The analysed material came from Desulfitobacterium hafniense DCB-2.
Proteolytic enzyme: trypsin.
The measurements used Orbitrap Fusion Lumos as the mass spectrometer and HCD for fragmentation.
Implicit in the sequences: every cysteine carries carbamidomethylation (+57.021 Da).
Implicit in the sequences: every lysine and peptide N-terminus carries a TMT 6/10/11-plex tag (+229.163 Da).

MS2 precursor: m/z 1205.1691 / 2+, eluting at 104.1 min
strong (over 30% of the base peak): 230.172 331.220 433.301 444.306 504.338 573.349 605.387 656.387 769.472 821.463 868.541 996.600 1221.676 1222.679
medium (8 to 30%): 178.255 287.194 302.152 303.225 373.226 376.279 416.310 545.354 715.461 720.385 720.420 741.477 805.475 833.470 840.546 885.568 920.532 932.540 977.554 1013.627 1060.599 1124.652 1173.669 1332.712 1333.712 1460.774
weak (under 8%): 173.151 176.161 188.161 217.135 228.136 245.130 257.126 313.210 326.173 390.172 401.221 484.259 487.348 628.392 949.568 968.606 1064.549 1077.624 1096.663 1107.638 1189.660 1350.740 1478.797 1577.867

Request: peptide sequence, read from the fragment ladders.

The neutral mass of the precursor (m/z 1205.1691, 2+) is 2408.324 Da.

y-ion series, C-terminus onward, starting at 19.018 (water plus a proton):
y1 376.279: +357.261 = K(+229.16)
y2 433.301: +57.022 = G
y3 504.338: +71.037 = A
y4 605.387: +101.049 = T
y5 720.420: +115.033 = D
y6 821.463: +101.043 = T
y7 920.532: +99.069 = V
y8 977.554: +57.022 = G
y10 1221.676: +244.122 = a gap (could be F + P, or L/I + M, in either order)
Subtracting the last y ion from MH+: 1187.65 = an unassigned stretch

From the N-terminus, the b series, with one proton (1.007) as its origin:
b1 331.220: +330.213 = T with the terminal +229.16
b2 444.306: +113.086 = L/I
b3 573.349: +129.043 = E
b4 720.385: +147.036 = M(+15.99)
b5 833.470: +113.085 = L/I
b6 932.540: +99.070 = V
b7 1060.599: +128.059 = Q

Given the precursor mass, the b ion at 1060.599 and the y ion at 1221.676 break bonds that are 128.06 apart: Q

Combined: TLEM(ox)LVQQ(244.122 Da)GVTDTAGK. These steps give only the mass of each gap. L is written for L/I.

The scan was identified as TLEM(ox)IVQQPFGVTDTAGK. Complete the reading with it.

244.122: PF, 244.121 by calculation
Whole peptide: calculated 2408.303 Da, measured 2408.324.

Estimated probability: 0.99
Interpreted peaks:
- internal PF-CO, 217.135
- internal VQ, 228.136
- cleaved tag, 230.172
- internal PF, 245.130
- internal QQ, 257.126
- internal PFG, 302.152
- a(1)+, 303.225
- b(1)+, 331.220
- y(1)+, 376.279
- internal LEM(ox), 390.172
- internal PFGV, 401.221
- a(2)+, 416.310
- y(2)+, 433.301
- b(2)+, 444.306
- y(3)+, 504.338
- a(3)+, 545.354
- b(3)+, 573.349
- y(4)+, 605.387
- b(4)-CH4SO+, 656.387
- b(4)+, 720.385
- y(5)+, 720.420
- b(5)-CH4SO+, 769.472
- a(5)+, 805.475
- y(6)+, 821.463
- b(5)+, 833.470
- b(6)-CH4SO+, 868.541
- y(7)+, 920.532
- b(6)+, 932.540
- y(8)+, 977.554
- b(7)-CH4SO+, 996.600
- b(7)+, 1060.599
- b(8)-CH4SO+, 1124.652
- y(10)+, 1221.676
- y(10)+ isotope, 1222.679
- y(11)-NH3+, 1332.712
- y(11)-NH3+ isotope, 1333.712
- y(12)-NH3+, 1460.774